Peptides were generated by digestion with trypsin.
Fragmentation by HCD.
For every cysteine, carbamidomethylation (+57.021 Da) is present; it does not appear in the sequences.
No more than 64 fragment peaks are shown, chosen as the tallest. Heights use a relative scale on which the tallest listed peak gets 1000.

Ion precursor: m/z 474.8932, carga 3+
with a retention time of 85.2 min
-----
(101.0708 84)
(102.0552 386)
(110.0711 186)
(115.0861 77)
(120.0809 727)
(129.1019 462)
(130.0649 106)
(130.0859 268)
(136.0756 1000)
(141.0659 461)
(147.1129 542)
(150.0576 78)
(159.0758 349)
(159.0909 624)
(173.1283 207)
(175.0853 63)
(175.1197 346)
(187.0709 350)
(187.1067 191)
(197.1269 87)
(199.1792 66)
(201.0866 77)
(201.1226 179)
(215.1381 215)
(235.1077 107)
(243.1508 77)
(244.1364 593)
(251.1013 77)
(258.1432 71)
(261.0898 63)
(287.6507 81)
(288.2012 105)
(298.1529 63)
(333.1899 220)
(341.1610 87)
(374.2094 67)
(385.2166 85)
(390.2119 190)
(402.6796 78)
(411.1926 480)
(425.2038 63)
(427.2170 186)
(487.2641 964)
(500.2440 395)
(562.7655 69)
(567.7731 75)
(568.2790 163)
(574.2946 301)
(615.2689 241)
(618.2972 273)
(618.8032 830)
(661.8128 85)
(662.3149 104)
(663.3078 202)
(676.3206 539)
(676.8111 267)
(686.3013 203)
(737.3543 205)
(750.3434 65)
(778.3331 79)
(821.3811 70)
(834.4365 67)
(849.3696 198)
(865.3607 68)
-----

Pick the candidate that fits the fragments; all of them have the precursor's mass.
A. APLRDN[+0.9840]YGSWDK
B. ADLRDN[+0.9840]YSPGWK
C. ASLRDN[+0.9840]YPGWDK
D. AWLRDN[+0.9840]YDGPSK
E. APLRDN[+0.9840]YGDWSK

The peptide is ADLRDN[+0.9840]YSPGWK (B). Match counts for b and y ions: 2 for A, 13 for B, 5 for C, 2 for D and 2 for E.

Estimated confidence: high
Peak identities: 147.1129 [y1+], 333.1899 [y2+], 390.2119 [y3+], 487.2641 [y4+], 244.1364 [y4++], 574.2946 [y5+], 287.6507 [y5++], 737.3543 [y6+], 618.8032 [y10++], 676.3206 [y11++], 187.0709 [b2+], 686.3013 [b6+], 849.3696 [b7+], 129.1019 [y1-H2O+], 130.0859 [y1-NH3+], 159.0758 [a2+], 251.1013 [int(YS)], 341.1610 [int(PGW)], 385.2166 [int(DLR)], 500.2440 [int(DLRD)], 136.0756 [imm. Y], 159.0909 [imm. W]